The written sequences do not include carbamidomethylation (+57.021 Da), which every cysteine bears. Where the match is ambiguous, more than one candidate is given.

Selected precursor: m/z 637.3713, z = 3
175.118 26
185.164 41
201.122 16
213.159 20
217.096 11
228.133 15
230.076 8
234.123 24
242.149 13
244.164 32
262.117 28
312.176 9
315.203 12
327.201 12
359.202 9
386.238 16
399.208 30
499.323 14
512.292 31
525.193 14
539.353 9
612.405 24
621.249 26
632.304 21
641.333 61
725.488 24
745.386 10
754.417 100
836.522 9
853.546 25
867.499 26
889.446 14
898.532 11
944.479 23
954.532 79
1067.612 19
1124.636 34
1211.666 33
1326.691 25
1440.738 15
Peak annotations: 244.164 (y2 +PK), 315.203 (y3 +A), 386.238 (y4 +A), 499.323 (y5 +L), 612.405 (y6 +L), 725.488 (y7 +L), 853.546 (y8 +Q), 632.304 (b5), 745.386 (b6 +I), 944.479 (b8 +QA), 836.522 (y8-NH3)
Likeliest peptide: M[Oxidation]KIQDIQAIQLLLAAPK
P(correct): 0.99
Molecular formula: C86H152N22O24S
Theoretical neutral mass: 1909.1071 Da
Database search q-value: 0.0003
Neutral mass: 1909.092 Da
Order not shown by the fragments: M1-D5, Q7-A8, P16-K17

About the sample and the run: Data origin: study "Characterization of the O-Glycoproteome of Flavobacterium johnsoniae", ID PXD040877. Sample: Flavobacterium johnsoniae UW101. Recorded for this sample: strain: UW101; material: soluble fraction; extract: SDS-PAGE gel bands, trypsin digest. The proteins had been digested by trypsin. Measured on Orbitrap Fusion Lumos.